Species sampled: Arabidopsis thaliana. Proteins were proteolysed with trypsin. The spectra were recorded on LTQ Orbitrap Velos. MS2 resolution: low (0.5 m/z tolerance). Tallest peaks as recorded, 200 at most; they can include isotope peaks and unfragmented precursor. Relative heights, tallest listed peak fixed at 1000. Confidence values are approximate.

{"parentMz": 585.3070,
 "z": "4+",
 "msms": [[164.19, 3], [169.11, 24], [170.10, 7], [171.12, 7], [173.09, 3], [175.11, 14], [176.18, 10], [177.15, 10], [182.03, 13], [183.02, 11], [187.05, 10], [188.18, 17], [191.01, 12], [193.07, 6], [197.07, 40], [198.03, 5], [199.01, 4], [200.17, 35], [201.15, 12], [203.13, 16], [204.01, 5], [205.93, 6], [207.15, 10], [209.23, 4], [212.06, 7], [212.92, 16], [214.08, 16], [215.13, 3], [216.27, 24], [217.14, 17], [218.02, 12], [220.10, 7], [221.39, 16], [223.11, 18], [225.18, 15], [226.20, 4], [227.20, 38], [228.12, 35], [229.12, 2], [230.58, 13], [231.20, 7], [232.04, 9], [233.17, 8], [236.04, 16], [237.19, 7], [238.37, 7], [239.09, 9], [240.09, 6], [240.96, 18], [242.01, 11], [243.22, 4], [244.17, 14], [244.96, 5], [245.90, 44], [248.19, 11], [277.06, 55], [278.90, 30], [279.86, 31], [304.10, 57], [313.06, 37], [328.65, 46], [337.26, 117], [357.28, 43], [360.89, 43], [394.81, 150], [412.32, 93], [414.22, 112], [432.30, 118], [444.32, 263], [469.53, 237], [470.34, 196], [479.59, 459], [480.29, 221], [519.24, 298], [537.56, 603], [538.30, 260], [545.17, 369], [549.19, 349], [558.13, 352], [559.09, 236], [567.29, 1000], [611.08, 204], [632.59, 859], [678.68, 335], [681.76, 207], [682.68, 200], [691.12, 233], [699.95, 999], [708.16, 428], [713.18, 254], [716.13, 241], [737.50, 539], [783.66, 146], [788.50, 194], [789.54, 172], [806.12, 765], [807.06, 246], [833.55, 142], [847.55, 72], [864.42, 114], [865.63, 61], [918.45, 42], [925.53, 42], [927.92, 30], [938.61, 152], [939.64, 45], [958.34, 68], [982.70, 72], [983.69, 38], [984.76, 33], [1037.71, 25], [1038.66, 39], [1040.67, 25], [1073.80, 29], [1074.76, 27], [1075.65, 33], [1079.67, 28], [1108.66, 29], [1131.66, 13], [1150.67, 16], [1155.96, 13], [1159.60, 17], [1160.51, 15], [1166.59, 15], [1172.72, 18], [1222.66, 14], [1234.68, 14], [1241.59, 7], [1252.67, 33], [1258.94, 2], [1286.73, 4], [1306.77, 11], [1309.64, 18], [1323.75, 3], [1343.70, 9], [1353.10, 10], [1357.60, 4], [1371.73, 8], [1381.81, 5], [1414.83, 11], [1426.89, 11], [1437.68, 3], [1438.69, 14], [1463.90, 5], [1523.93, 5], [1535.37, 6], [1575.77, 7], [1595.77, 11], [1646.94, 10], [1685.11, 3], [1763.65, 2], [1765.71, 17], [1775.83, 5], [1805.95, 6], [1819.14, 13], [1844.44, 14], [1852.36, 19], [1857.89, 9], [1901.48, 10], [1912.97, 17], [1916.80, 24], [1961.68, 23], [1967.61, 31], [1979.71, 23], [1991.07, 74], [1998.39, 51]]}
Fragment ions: 304.10 y2, 337.26 y5 2+, 394.81 y6 2+, 414.22 y3-H2O, 432.30 y3, 444.32 b4, 479.59 y8 2+, 537.56 y9 2+ or y14 3+, 545.17 y4, 632.59 y16 3+, 681.76 b12-H2O 2+, 691.12 b12 2+, 699.95 y18 3+, 708.16 y12 2+, 737.50 y19 3+, 788.50 y6, 806.12 y14 2+, 833.55 b15 2+, 958.34 y8
Candidate: KISDM(+15.99)HPVEIVDAVDKLQER (confidence 0.98)
Theoretical neutral mass: 2337.1998 Da; Share of listed intensity explained: 47%; Bond coverage: 11 of 19